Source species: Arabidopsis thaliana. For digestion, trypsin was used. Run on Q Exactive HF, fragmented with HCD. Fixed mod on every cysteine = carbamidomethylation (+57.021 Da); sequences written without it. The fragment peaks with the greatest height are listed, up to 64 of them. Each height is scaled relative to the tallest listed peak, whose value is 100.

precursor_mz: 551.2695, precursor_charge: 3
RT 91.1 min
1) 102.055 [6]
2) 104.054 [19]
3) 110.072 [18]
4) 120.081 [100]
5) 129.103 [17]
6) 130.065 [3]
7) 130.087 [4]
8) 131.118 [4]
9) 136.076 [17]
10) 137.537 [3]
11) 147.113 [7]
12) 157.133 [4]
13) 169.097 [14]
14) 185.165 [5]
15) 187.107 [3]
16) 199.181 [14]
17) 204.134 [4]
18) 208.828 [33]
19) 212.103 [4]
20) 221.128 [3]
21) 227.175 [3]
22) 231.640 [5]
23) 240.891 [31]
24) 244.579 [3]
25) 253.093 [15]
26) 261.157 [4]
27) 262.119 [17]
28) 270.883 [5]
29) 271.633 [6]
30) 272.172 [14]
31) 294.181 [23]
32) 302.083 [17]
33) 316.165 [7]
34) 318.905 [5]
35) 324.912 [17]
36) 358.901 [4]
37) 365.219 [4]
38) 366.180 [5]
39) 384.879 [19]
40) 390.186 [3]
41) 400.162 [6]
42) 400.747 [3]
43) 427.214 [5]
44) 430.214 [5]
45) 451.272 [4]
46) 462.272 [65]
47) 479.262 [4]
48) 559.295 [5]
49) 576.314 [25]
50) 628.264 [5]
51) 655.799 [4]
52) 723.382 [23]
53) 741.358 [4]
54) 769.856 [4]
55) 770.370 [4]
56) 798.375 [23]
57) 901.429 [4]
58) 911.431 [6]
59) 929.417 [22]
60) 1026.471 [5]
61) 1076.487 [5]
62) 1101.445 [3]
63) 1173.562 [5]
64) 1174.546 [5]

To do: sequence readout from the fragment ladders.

Precursor record: m/z 551.2695 | charge 3+ | neutral mass 1650.787 Da.

From a start of water plus a proton (19.018), the y ions read from the C-terminal end:
y1 147.113: +128.095 = K
y2 294.181: +147.068 = F
y3 365.219: +71.038 = A
y4 462.272: +97.053 = P
y5 576.314: +114.042 = N
y6 723.382: +147.068 = F
y? 1026.471: +303.089 = a gap (residues unknown)
From the last y ion to the intact peptide (MH+): 625.32 = a gap (residues unknown)

The b ions, taken from the N-terminus, build up from a proton (1.007):
b2 227.175: +226.168 = possibly L/I + L/I
b4 479.262: +252.087 = a gap (could be D + H, in either order)
b6 741.358: +262.096 = a gap (could be D + F, or M + M, in either order)
b7 798.375: +57.017 = G
b8 929.417: +131.042 = M
b9 1076.487: +147.070 = F

Between the cleavages of b 479.262 and y 1026.471, by the precursor mass: 147.07 = F
Between the cleavages of b 741.358 and y 1026.471, by the precursor mass: 115.03 = D

From these steps alone: [226.168][252.087]FDGMFNPAFK.

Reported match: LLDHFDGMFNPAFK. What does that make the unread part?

LL accounts for the 226.168 gap (calc. 226.168).
DH accounts for the 252.087 gap (calc. 252.086).
The whole peptide comes to 1650.786 Da, against 1650.787 measured.

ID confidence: 0.99
Peak annotations:
F immonium	120.081
y4	462.272
y5	576.314
y6	723.382
b7	798.375
y2	294.181
b8	929.417
M immonium	104.054
H immonium	110.072
FN internal	262.119
y1-H2O	129.103
DH internal	253.093
a2	199.181
PA internal	169.097
PAF internal	316.165
y1	147.113
DHF internal	400.162
y4 2+	231.640
LDH internal	366.180
b9	1076.487
y9	1026.471
b6	741.358
y13 2+	769.856
y3	365.219
b4	479.262
y1-NH3	130.087
a8	901.429
y11 2+	655.799
NP internal	212.103
b2	227.175